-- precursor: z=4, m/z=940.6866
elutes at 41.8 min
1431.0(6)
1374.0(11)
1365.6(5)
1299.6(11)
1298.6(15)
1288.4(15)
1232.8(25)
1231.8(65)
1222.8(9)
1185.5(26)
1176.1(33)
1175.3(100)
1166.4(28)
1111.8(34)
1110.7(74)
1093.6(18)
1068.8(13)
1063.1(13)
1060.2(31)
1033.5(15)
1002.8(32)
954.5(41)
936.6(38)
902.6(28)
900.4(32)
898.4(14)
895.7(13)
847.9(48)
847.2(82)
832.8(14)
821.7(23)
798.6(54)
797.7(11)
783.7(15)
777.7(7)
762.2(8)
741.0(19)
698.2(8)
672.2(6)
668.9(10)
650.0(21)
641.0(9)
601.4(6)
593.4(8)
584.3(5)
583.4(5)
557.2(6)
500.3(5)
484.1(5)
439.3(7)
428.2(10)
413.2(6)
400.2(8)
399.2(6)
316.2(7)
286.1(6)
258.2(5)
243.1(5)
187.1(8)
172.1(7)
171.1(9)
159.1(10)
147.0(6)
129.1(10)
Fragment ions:
y1-H2O	129.1
y1	147.0
b2	171.1
y2-H2O	258.2
a5	400.2
b5	428.2
y3	439.3
b6	557.2
b12^2	593.4
b13^2	650.0
y18^3	668.9
b7	672.2
y20^3	741.0
y21^3	783.7
y22^3 or b16^2	821.7
b9	900.4
y16^2	902.6
y26^3	954.5
y18^2	1002.8
y19^2	1060.2
y29^3	1068.8
y9	1093.6
y20^2	1110.7
y21^2	1175.3
b12	1185.5
y22-H2O^2	1222.8
y22^2	1231.8
y23^2	1288.4
b13	1298.6
b13 M+1	1299.6
y25^2	1374.0
y26^2	1431.0
Proposed peptides: {"LGAGEEDEVNGNLLETDAEGHSEATKGNLNQQYEK": "confident, 99%"}
PTMs: none; Monoisotopic mass: 3758.7143 Da; Share of listed intensity explained: 56%; Bond coverage: 16 of 34; Protein's organism: Mus musculus; Observed mass: 3758.717 Da

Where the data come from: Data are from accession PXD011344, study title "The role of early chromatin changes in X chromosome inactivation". Species sampled: Mus musculus. Recorded for this sample: strain: TX1072 female embryonic stem cell line or derived clone; material: embryonic stem cell nuclear extract; extract: anti-FLAG immunoprecipitation, on-bead digest. Digestion protease: trypsin. Instrument and fragmentation method: Orbitrap Fusion, HCD. Fragment tolerance: 0.5 m/z.